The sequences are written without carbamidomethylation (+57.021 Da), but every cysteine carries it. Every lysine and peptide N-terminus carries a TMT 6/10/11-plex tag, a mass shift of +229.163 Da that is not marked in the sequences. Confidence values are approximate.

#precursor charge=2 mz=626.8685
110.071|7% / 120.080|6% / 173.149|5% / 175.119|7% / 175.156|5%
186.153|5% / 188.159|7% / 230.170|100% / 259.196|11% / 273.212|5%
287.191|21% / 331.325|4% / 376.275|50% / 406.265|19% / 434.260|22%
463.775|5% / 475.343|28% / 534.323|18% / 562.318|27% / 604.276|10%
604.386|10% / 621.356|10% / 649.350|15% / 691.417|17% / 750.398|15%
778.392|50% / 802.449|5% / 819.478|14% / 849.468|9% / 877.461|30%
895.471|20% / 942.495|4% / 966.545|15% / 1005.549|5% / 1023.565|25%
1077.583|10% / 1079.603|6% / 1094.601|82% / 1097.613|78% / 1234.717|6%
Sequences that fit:
- GFQSEVK (0.99)
PTMs: only the fixed ones | Chemical formula: C51[13C]8H95N11[15N]2O16 | Theoretical neutral mass: 1251.7229 Da | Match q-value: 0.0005
Fragment ions:
110.071|7% = none / 120.080|6% = imm F / 173.149|5% = none / 175.119|7% = none / 175.156|5% = none
186.153|5% = none / 188.159|7% = none / 230.170|100% = tag ion / 259.196|11% = a1 / 273.212|5% = none
287.191|21% = b1 / 331.325|4% = none / 376.275|50% = y1 / 406.265|19% = a2 / 434.260|22% = b2
463.775|5% = none / 475.343|28% = y2 / 534.323|18% = a3 / 562.318|27% = b3 / 604.276|10% = none
604.386|10% = y3 / 621.356|10% = a4 / 649.350|15% = b4 / 691.417|17% = y4 / 750.398|15% = a5
778.392|50% = b5 / 802.449|5% = y5-NH3 / 819.478|14% = y5 / 849.468|9% = a6 / 877.461|30% = b6
895.471|20% = none / 942.495|4% = none / 966.545|15% = y6 / 1005.549|5% = none / 1023.565|25% = none
1077.583|10% = none / 1079.603|6% = none / 1094.601|82% = none / 1097.613|78% = none / 1234.717|6% = none

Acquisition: Protein cleavage by trypsin. Instrument = Orbitrap Fusion Lumos.